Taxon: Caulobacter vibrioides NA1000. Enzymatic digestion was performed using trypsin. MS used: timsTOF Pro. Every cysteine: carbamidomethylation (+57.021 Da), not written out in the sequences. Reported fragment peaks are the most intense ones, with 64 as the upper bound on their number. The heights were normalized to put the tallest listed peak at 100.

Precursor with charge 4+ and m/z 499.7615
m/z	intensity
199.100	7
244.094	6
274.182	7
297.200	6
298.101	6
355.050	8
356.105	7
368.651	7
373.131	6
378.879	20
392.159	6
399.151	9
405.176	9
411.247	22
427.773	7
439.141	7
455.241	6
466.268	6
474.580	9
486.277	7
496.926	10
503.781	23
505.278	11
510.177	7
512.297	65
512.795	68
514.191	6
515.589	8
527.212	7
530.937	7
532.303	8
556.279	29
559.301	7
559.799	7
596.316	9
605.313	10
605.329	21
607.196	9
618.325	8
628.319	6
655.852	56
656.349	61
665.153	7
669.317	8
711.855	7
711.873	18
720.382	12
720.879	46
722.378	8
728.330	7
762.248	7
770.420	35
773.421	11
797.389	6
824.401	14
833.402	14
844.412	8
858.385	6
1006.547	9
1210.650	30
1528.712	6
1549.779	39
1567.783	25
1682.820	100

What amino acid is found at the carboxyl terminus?
Arginine, symbol R.

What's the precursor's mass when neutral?
The calculation (m/z − 1.00728) × 4 returns 1995.017 Da.

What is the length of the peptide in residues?
Its length is 17 residues.

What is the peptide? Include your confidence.
VTIDQETGEPRPYVHVR, probability 0.99

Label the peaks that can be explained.
1682.820 = y14 | 512.795 = y8 2+ isotope | 512.297 = y8 2+ | 656.349 = y5-NH3 | 655.852 = y11 2+ | 1549.779 = y13-H2O | 770.420 = y6 | 1567.783 = y13 | 503.781 = y8-NH3 2+ | 411.247 = y3 | 605.329 = y10 2+ | 833.402 = y14-NH3 2+ | 720.382 = y12 2+ | 596.316 = y10-H2O 2+ | 1006.547 = y8-NH3 | 844.412 = b8 | 669.317 = b6-NH3 | 274.182 = y2 | 711.855 = y12-NH3 2+ | 244.094 = internal DQ

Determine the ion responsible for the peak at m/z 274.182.
The identity of the m/z 274.182 peak is y2: the last 2 residues (VR), charge 1+.

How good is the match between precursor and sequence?
Taking 499.7616 as the calculated m/z, the error equals -0.2 ppm.